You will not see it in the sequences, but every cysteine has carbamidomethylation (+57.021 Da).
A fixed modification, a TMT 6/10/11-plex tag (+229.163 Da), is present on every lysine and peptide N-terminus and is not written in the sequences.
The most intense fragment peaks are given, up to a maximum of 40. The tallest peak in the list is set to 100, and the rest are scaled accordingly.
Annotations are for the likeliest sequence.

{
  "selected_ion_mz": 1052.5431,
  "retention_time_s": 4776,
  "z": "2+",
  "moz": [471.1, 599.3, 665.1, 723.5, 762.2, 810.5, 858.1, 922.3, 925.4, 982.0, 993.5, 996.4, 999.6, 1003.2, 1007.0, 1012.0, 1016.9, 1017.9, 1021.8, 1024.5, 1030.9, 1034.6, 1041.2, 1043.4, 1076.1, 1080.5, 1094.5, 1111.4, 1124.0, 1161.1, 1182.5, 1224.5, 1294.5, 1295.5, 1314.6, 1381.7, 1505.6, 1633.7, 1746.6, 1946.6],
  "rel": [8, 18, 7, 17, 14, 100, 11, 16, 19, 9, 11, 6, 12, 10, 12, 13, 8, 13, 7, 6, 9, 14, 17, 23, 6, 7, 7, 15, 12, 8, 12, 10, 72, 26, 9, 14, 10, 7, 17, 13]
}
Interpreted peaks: 723.5 is y4 | 810.5 is y5 +S | 925.4 is y6 +D | 1024.5 is y7 +V | 1111.4 is y8 +S | 1182.5 is y9 +A | 1505.6 is y11 +YC | 1633.7 is y12 +Q | 1746.6 is y13 +L | 471.1 is b2 +QL | 599.3 is b3 +Q | 762.2 is b4 +Y | 922.3 is b5 +C | 993.5 is b6 +A | 1080.5 is b7 +S | 1294.5 is b9 +VD | 1381.7 is b10 +S | 1094.5 is y8-NH3 | 1043.4 is precursor-H2O++ | 1295.5 is b9 M+1
Putative IDs:
#1 QLQYCASVDSPYSK (0.99)
PTMs: only the fixed ones
Chemical formula: C87[13C]8H148N20[15N]2O29S
Monoisotopic mass: 2103.0712 Da
Mass error: +0.2 ppm
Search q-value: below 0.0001
Taxon: Mus musculus
Neutral mass: 2103.072 Da
Residues whose order the peaks leave open: P11-K14

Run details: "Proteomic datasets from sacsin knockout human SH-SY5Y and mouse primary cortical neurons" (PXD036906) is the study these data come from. The sample originates from Mus musculus. Digestion: trypsin. Fragmented using CID. Expect fragment mass errors of up to 0.5 m/z.